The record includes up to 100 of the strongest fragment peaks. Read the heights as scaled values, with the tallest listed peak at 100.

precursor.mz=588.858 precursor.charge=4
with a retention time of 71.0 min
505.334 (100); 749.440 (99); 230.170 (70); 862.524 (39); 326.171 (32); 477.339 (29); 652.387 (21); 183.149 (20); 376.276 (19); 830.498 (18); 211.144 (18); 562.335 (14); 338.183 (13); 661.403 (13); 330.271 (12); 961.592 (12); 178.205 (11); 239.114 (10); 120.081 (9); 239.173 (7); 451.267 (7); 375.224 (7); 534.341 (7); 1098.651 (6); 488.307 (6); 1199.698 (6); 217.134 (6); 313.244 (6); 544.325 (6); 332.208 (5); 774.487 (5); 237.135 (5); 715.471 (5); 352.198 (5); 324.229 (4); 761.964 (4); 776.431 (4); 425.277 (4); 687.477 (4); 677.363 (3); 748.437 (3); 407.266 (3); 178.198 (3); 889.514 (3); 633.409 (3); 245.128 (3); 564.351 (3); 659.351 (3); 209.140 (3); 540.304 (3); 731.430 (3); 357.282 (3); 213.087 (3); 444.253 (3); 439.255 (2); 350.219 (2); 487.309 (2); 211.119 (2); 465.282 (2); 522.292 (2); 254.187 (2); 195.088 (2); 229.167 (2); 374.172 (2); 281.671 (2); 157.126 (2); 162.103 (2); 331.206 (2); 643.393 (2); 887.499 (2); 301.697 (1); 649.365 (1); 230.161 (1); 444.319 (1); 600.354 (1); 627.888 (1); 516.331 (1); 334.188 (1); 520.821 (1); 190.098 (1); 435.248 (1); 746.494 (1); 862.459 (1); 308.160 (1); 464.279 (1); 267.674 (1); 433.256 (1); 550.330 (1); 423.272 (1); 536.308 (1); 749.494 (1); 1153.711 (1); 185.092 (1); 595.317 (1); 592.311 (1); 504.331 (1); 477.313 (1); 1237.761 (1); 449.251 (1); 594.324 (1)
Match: K[TMT6plex]FPLDPLITHVLPFEK[TMT6plex]
Estimated probability: 90%
Not ruled out: [TMT6plex]-KFPLDPLITHVLPFEK[TMT6plex] 10%
Modifications: a TMT 6/10/11-plex tag on K1 and a TMT 6/10/11-plex tag on K16; Molecular formula: C109[13C]8H184N22[15N]2O26; Intensity explained: 84%; Bonds covered: 13 of 15; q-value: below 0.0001; Protein match: Alcohol dehydrogenase 1 (Adh1, P00329); Neutral mass: 2351.403 Da; Residues the ladder does not order: K1-F2, F14-E15
Identified fragments under the best match: imm. F 120.081 | int PL-28 183.149 | int DP-28 185.092 | int HV-28 209.140 | int TH-28 211.119 | int PL 211.144 | int DP 213.087 | int FP-28 217.134 | tag ion 230.170 | int HV 237.135 | int TH 239.114 | int FP 245.128 | b3^2+ 301.697 | int PLI 324.229 | int PLD 326.171 | a1 330.271 | int ITH-18 334.188 | int THV 338.183 | int HVL 350.219 | int ITH 352.198 | int PFE 374.172 | y4^2+ 375.224 | y1 376.276 | int PLIT 425.277 | int LDPL 439.255 | int ITHV 451.267 | b6^2+ 464.279 | int LITH 465.282 | a2 477.339 | y2-18 487.309 | b2-17 488.307 | b2 505.334 | b7^2+ 520.821 | int PLDPL 536.308 | int PLITH 562.335 | y8^2+ 600.354 | b9^2+ 627.888 | y3 652.387 | int PLITHV 661.403 | a4 687.477 | b4 715.471 | y4-18 731.430 | y4 749.440 | y11^2+ 761.964 | b5 830.498 | y5 862.524 | y6 961.592 | y7 1098.651 | b8 1153.711 | y8 1199.698

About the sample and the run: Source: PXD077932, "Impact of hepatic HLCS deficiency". Derived from Mus musculus. Experimental condition: run type: fraction series; material: liver; genotype: Hlcs floxed; time: 24 h fasted; tmt mix: eGFP-injected control and iCre-injected Hlcs liver knockout; fraction: 12. The protease here was trypsin. The instrument in this experiment was Orbitrap Fusion Lumos; ions were fragmented by HCD.